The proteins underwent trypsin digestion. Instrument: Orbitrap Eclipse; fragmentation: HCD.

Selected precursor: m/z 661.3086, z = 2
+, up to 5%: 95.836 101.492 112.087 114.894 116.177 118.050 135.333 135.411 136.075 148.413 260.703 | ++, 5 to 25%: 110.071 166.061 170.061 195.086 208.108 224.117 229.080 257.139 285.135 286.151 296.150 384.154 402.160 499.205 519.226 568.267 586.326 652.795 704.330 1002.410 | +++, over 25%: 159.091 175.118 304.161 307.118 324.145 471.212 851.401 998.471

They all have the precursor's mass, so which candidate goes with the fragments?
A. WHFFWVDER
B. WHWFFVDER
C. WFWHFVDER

Answer: A (WHFFWVDER). Counting the matched b and y ions gives 8 for A, 5 for B and 3 for C.

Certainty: firm, 99%
What each peak is:
175.118 y1 +R
304.161 y2 +E
704.330 y5 +WVD
851.401 y6 +F
998.471 y7 +F
568.267 y8^2 +H
324.145 b2 +WH
471.212 b3 +F
286.151 y2-H2O
402.160 y3-NH3
296.150 a2
652.795 p-NH3^2
257.139 internal HF-CO
285.135 internal HF
110.071 H immonium
112.087 R-NH3 immonium
159.091 W immonium